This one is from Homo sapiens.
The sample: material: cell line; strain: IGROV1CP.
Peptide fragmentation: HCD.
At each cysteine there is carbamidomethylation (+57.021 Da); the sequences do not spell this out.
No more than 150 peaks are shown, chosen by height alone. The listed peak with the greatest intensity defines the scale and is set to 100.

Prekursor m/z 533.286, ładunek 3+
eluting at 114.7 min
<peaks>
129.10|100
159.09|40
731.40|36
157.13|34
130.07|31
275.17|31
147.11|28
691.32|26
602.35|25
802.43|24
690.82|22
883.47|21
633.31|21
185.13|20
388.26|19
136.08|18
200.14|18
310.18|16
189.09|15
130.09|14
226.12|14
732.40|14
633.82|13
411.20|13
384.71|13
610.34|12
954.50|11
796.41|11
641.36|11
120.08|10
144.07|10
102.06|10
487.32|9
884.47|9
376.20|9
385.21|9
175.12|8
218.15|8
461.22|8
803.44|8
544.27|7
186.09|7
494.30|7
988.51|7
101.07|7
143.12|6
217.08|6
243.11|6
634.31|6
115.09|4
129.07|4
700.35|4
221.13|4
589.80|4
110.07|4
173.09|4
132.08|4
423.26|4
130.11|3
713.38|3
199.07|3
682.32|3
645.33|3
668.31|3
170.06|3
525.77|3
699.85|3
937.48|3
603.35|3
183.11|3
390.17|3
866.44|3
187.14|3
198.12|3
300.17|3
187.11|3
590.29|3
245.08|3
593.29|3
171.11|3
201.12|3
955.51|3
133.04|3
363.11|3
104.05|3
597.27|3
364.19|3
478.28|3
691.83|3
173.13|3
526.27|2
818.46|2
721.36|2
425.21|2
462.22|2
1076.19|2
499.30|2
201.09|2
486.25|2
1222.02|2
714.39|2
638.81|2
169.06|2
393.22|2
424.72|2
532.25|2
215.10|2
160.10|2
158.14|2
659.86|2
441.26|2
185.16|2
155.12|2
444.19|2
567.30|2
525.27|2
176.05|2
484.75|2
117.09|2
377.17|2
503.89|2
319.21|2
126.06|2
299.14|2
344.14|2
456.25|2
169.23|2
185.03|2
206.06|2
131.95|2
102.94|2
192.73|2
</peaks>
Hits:
  AKPQGQWAEDVLGAK, probability 99%
Theoretical neutral mass: 1596.8260 Da; Explained intensity: 45%; Bond coverage: 10 of 14; Measured neutral mass: 1596.836 Da
Fragment annotation:
ion	m/z
y1-H2O	129.10
imm(W)	159.09
y7	731.40
y3	275.17
y1	147.11
y6	602.35
y8	802.43
y4	388.26
b2	200.14
y1-NH3	130.09
y7 13C	732.40
internal-PQGQ	411.20
b6	610.34
b7	796.41
imm(E)	102.06
y5	487.32
y2	218.15
y8 13C	803.44
y9	988.51
imm(Q)	101.07
y13++ 13C	700.35
y1-H2O 13C	130.11
y7-H2O	713.38
internal-PQGQWA	668.31
y13++	699.85
y6 13C	603.35
b2-NH3	183.11
b6-NH3	593.29
y2-NH3	201.12
y9-NH3++	486.25
imm(W) 13C	160.10
internal-EDV	344.14